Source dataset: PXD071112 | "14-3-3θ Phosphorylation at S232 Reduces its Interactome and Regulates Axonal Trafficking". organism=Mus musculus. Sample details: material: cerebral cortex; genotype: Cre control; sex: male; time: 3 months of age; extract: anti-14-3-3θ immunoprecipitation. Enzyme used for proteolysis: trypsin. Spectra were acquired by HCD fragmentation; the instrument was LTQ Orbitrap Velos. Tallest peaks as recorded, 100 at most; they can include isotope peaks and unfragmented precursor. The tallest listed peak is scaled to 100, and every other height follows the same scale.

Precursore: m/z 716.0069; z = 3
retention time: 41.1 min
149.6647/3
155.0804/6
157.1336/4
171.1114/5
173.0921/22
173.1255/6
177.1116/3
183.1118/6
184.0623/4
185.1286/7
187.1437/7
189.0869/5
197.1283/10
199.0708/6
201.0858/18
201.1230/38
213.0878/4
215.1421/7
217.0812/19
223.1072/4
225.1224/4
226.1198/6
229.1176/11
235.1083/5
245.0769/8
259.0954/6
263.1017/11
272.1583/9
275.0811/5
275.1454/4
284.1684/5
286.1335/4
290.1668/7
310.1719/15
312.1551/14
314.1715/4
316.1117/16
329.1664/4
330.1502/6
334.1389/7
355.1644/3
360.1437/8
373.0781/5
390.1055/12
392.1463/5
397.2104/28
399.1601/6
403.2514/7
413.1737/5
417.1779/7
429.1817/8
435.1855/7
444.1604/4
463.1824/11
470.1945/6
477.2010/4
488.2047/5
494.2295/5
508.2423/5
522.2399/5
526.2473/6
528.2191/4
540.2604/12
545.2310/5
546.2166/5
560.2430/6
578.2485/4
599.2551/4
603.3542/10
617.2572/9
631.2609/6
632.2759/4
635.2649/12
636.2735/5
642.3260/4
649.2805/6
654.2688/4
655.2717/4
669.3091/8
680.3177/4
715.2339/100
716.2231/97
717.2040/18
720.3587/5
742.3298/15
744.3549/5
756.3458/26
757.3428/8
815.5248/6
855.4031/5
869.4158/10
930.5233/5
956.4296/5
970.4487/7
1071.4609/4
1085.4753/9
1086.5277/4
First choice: TAFDEAIAELDTLSE(me)ESYK [toss-up]; else TAFDE(me)AIAELDTLSEESYK [long shot]; else TAFDEAIAELDTLSEE(me)SYK [long shot]
These differ only in where the modification sits.
Neutral mass: 2144.999 Da
Fragment ions, assuming the first:
  310.1719 y2
  397.2104 y3
  526.2473 y4
  669.3091 y5
  756.3458 y6
  869.4158 y7
  1085.4753 y9
  173.0921 b2
  435.1855 b4
  635.2649 b6
  508.2423 y4-H2O
  155.0804 b2-H2O
  417.1779 b4-H2O
  546.2166 b5-H2O
  617.2572 b6-H2O
  314.1715 int EAI
  316.1117 int DEA
  334.1389 int AFD
  392.1463 int FDE
  463.1824 int AFDE
  636.2735 b6 13C
  757.3428 y6 13C